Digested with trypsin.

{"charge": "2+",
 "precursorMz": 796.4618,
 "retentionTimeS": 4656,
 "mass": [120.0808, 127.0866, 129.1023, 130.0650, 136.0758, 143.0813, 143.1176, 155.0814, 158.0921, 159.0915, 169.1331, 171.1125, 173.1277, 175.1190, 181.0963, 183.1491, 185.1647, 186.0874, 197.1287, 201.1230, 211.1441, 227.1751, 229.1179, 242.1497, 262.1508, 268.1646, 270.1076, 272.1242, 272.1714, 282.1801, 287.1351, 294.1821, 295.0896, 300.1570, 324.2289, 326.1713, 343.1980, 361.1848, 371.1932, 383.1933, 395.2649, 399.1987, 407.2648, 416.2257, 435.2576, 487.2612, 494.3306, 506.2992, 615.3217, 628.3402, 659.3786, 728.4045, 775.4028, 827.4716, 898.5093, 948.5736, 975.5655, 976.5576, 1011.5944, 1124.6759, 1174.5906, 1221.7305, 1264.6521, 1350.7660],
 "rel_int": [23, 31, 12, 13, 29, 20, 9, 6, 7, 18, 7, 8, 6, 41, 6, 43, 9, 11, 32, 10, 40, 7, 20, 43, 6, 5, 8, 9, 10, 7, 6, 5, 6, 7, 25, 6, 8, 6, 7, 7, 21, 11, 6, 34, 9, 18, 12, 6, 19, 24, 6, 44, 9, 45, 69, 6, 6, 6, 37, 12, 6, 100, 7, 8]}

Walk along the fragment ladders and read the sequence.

Precursor m/z 796.4618 at 2+ works out to 1590.909 Da neutral mass.

Reading the y ions from the C-terminus, with water plus a proton (19.018) as the start:
y1 175.1190: +156.1012 = R
y2 262.1508: +87.0318 = S
y4 416.2257: +154.0749 = a gap (could be G + P, in either order)
y5 487.2612: +71.0355 = A
y6 615.3217: +128.0605 = Q
y7 728.4045: +113.0828 = L/I
y8 827.4716: +99.0671 = V
y9 898.5093: +71.0377 = A
y10 1011.5944: +113.0851 = L/I
y11 1124.6759: +113.0815 = L/I
y12 1221.7305: +97.0546 = P
y13 1350.7660: +129.0355 = E
Last y ion to whole peptide (MH+): 241.15 = a gap (could be L/I + Q, in either order)

b ladder (N-terminus first), start = proton (1.007):
b2 143.0813: +142.0740 = tentatively A + A
b3 242.1497: +99.0684 = V
b4 371.1932: +129.0435 = E

Combined: [142.0740]VEPLLAVLQA[154.0749]SR. These steps give only the mass of each gap. L = Leu or Ile.

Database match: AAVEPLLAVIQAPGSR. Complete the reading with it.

142.0740: AA, 142.074 by calculation
154.0749: PG, 154.074 by calculation
The peptide's calculated mass is 1590.909 Da.

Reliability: confident, 99%
Peaks accounted for: 127.0866 -> int PG-CO; 143.0813 -> b2; 143.1176 -> int AV-CO; 155.0814 -> int PG; 158.0921 -> y1-NH3; 171.1125 -> int AV; 175.1190 -> y1; 183.1491 -> int PL-CO; 201.1230 -> int VE-CO; 211.1441 -> int PL; 227.1751 -> int LL; 229.1179 -> int VE; 242.1497 -> b3; 262.1508 -> y2; 300.1570 -> int AVE; 324.2289 -> int PLL; 326.1713 -> int VEP; 343.1980 -> a4; 371.1932 -> b4; 395.2649 -> int PLLA; 399.1987 -> y4-NH3; 416.2257 -> y4; 487.2612 -> y5; 494.3306 -> int PLLAV; 506.2992 -> y10^2; 615.3217 -> y6; 728.4045 -> y7; 827.4716 -> y8; 898.5093 -> y9; 1011.5944 -> y10; 1124.6759 -> y11; 1221.7305 -> y12; 1350.7660 -> y13